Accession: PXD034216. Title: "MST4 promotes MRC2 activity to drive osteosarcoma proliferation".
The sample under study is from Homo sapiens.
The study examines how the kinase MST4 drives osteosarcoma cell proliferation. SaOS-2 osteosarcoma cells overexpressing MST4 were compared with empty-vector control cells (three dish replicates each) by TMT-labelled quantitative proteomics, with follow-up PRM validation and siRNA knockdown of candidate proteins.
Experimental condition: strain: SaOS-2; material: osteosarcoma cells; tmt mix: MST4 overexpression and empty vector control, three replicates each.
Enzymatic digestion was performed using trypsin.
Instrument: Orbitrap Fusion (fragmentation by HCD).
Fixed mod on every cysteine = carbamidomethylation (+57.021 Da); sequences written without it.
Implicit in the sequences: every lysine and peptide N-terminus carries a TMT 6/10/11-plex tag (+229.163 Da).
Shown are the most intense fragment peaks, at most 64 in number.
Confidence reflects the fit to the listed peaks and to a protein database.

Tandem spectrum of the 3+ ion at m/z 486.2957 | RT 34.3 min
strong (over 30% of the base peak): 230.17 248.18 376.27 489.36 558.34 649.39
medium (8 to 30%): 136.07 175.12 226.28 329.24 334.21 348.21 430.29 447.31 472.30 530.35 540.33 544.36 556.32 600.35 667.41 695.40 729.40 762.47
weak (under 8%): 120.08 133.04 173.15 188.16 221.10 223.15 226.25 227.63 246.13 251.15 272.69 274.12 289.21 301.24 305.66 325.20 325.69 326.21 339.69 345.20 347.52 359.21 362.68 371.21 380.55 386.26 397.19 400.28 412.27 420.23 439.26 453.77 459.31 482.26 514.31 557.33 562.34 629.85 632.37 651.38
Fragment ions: 133.04 is C(cam) immonium, 223.15 is internal HL-CO, 230.17 is intact tag, 246.13 is internal LC-CO, 251.15 is internal HL, 274.12 is internal LC, 301.24 is a(1)+, 325.20 is y(3)++, 329.24 is b(1)+, 339.69 is b(4)-NH3++, 348.21 is b(4)++, 376.27 is y(1)+, 412.27 is b(2)-H2O+, 430.29 is b(2)+, 489.36 is y(2)+, 530.35 is a(3)+, 540.33 is b(3)-H2O+, 558.34 is b(3)+, 649.39 is y(3)+, 667.41 is a(4)+, 695.40 is b(4)+, 762.47 is y(4)+
Candidates, best first:
1. VTQHLCLK: confident
Mass error: +1.0 ppm; Share of listed intensity explained: 61%; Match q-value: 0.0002; Neutral mass: 1455.865 Da; Order not shown by the fragments: none